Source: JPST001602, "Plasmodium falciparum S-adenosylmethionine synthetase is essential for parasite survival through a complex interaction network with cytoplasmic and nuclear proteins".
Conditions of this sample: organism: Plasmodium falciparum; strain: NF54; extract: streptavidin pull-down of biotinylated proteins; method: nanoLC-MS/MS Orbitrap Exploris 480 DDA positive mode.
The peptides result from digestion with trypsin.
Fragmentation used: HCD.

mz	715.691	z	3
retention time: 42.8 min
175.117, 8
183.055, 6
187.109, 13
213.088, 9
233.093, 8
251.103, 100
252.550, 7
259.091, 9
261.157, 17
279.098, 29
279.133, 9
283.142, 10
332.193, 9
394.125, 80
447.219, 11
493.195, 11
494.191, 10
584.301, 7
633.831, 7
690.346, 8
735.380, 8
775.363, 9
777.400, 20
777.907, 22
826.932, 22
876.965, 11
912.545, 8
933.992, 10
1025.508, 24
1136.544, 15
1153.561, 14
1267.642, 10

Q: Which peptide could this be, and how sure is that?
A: DYDVVSSIIQHLDNVDANK
ID confidence: 0.99

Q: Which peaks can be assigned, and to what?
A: internal VS 187.109; a(2) 251.103; y(2) 261.157; b(2) 279.098; y(3) 332.193; b(3) 394.125; y(4) 447.219; b(4) 493.195; y(11)^2 633.831; y(7) 775.363; y(14)^2 777.400; y(14)^2+i 777.907; y(15)^2 826.932; y(17)^2 933.992; y(9) 1025.508; y(10)-NH3 1136.544; y(10) 1153.561

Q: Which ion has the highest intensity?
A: The ion a(2) gives the peak at m/z 251.103; it corresponds to the first 2 residues (DY), charge 1+, minus CO.

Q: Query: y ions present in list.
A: y2, y3, y4, y7, y9, y10, y11, y14, y15 and y17.

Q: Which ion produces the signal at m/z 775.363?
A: The ion observed at m/z 775.363 is y(7). It represents the last 7 residues (DNVDANK), charge 1+.

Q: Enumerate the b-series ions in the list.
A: b2, b3 and b4.